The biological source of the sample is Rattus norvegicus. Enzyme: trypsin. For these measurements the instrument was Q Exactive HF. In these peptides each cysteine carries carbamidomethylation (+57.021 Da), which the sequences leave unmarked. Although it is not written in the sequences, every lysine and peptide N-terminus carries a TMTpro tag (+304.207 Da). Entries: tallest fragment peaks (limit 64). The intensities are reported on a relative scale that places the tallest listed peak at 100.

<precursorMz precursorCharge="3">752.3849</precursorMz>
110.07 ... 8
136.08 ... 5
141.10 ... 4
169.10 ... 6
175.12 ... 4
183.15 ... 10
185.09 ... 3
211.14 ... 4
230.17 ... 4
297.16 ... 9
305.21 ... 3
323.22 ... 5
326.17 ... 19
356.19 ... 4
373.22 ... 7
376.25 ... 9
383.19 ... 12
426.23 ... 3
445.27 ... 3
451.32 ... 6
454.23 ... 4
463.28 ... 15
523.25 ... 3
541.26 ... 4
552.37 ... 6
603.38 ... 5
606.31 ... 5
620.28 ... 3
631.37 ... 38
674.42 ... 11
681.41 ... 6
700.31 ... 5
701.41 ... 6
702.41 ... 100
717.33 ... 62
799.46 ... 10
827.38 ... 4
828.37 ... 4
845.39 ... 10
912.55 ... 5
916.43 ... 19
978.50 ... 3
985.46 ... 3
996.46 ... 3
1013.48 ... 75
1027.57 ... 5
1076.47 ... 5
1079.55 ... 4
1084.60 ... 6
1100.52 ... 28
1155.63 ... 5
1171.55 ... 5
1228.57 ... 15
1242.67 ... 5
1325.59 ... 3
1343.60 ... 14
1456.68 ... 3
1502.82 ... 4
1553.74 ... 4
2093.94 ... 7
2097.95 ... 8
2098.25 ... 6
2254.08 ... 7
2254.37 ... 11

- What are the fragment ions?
  702.41 = b5, 1013.48 = y9, 717.33 = y6, 631.37 = b4, 1100.52 = y10, 326.17 = int(PLD), 916.43 = y8, 1228.57 = y12, 463.28 = b2, 1343.60 = y13, 383.19 = int(PLDG), 674.42 = a5, 799.46 = b6, 183.15 = int(PL-CO), 845.39 = y7, 297.16 = int(PAQ), 376.25 = b1, 373.22 = y3, 1084.60 = b9, 169.10 = int(PA), 700.31 = y6-NH3, 603.38 = a4, 1027.57 = b8, 912.55 = b7, 1155.63 = b10, 1242.67 = b11, 1171.55 = y11, 211.14 = int(PL), 827.38 = y7-H2O, 454.23 = int(PLDGA), 141.10 = int(PA-CO), 1553.74 = y15, 175.12 = y1, 356.19 = y3-NH3, 541.26 = int(PLDGAS), 828.37 = y7-NH3, 1456.68 = y14, 1325.59 = y13-H2O, 620.28 = y5, 305.21 = tag ion, 996.46 = y9-NH3, 445.27 = b2-H2O, 185.09 = int(SP)

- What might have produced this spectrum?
  ASPAAPLDGASPAQPSCPTR
Match confidence: very high, 99%
Alternative assignments: none

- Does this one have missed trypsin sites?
  There are none.